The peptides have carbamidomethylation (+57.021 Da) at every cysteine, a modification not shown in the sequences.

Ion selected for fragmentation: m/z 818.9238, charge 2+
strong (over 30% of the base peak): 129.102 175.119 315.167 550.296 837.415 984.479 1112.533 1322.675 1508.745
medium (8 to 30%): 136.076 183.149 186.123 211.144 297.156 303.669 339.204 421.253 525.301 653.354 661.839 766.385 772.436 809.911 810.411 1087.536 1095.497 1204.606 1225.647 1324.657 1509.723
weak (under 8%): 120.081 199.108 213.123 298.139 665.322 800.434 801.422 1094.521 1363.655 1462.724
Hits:
1. KGEPLQFATDEFVR [0.99]
PTMs: none
Formula: C74H113N19O23
Calculated mass: 1635.8257 Da
Measured neutral mass: 1635.833 Da
Residues the ladder does not order: P4-L5
Ion assignments:
120.08,F immonium
175.12,y1
183.15,PL-CO internal
186.12,b2
211.14,PL internal
297.16,b3-H2O
298.14,b3-NH3
315.17,b3
339.20,PLQ internal
421.25,y3
525.30,b5
550.30,y4
653.35,b6
661.84,y11^2+
665.32,y5
766.39,y6
772.44,a7
800.43,b7
809.91,precursor-H2O^2+
810.41,precursor-NH3^2+
837.42,y7
984.48,y8
1087.54,b10
1094.52,y9-H2O
1095.50,y9-NH3
1112.53,y9
1322.68,y11
1363.66,b12
1462.72,b13
1508.75,y13

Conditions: Source organism: Burkholderia sp. H5.7(2011). Recorded for this sample: strain: SRS-46; genome: SAMN08567954; material: cells; treatment: uranyl nitrate; dose: 1000 µM uranium; time: 1 day; medium: 4 M medium with 0.04% yeast extract. The digestion used trypsin. Acquired on Q Exactive.